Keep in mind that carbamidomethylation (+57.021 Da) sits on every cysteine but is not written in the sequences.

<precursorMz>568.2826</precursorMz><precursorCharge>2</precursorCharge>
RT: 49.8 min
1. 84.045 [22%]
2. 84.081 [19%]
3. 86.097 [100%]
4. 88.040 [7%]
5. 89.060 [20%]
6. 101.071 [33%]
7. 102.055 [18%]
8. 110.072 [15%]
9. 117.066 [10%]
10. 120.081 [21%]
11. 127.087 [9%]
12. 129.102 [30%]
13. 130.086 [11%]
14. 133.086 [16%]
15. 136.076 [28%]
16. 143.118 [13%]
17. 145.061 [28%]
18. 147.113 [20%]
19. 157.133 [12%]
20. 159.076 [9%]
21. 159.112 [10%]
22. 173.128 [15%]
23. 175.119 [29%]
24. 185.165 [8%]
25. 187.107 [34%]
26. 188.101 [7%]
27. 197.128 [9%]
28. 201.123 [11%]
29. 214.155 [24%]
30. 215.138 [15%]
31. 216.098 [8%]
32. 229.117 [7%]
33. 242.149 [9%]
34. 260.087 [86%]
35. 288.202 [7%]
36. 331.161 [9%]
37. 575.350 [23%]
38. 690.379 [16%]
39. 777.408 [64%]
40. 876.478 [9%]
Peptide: SGDVSDSTVLR (99%)
Formula: C45H78N14O20
Error: -0.9 ppm
Cleavages seen: 7 of 10
Protein match: FAS-associated factor 1 (faf1, B0UXY9)
Protein positions: 173-183
Organism: Danio rerio
Observed mass: 1134.551 Da
Labelled peaks:
immonium L/I	86.097
immonium D	88.040
a2	117.066
b2	145.061
int VS-28	159.112
int TV-28	173.128
y1	175.119
int VS	187.107
int TV	201.123
b3	260.087
y2	288.202
y5	575.350
y6	690.379
y7	777.408
y8	876.478

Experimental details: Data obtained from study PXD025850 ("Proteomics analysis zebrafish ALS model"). Organism of origin: Danio rerio. Larvae lysed, TCA/acetone precipitation, urea, DTT reduction, iodoacetamide alkylation, trypsin digestion, C18 ZipTip cleanup; Easy-nLC II nanoLC on C18 column coupled to Q Exactive, data-dependent top17, 140 min gradient. enzyme=trypsin. Acquired on Q Exactive.